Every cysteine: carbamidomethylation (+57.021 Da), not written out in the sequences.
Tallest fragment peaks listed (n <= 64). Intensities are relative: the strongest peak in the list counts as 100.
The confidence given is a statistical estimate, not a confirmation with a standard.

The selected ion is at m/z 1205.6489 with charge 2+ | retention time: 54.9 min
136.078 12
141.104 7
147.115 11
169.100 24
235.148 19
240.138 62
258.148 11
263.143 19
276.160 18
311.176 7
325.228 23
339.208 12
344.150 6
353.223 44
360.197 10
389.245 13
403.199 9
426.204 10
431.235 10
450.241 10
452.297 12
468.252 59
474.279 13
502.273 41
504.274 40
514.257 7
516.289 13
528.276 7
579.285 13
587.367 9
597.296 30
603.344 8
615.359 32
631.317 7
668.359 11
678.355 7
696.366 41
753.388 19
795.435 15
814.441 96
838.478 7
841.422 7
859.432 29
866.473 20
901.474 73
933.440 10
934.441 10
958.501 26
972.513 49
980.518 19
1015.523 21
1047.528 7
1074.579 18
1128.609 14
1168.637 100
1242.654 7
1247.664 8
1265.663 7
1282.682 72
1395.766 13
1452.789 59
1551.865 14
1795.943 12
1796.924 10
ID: VYPAAIDEVGINPVASPNVDIEK
Confidence: 0.99
PTMs: none | Formula: C108H172N26O36 | Theoretical neutral mass: 2409.2428 Da | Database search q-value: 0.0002 | Neutral mass: 2409.283 Da
Peak assignments:
1168.637,y11
814.441,y7
901.474,y8
1282.682,y12
240.138,internal-PAA
468.252,internal-PAAID
1452.789,y14
972.513,y9
353.223,internal-PAAI
502.273,b5
504.274,y4
615.359,b6
597.296,internal-PAAIDE
859.432,b8
958.501,b9
169.100,internal-PA
1015.523,b10
235.148,a2
263.143,b2
1074.579,y21^2+
276.160,y2
1128.609,b11
1551.865,y15
1395.766,y13
389.245,y3
474.279,a5
136.078,immonium Y
1795.943,y17
258.148,y2-H2O
147.115,y1
426.204,internal-PNVD
360.197,b3
431.235,b4
587.367,a6
603.344,y5
1265.663,y12-NH3
141.104,internal-PA-CO
311.176,internal-NPV
841.422,b8-H2O
1242.654,b12
344.150,internal-DEV

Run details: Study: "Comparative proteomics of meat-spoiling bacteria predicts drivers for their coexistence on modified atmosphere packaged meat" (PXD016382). The sample: material: bacterial cells; medium: meat simulation medium; time: exponential growth phase. Proteins were proteolysed with trypsin. Fragmentation: HCD; instrument: Q Exactive HF-X.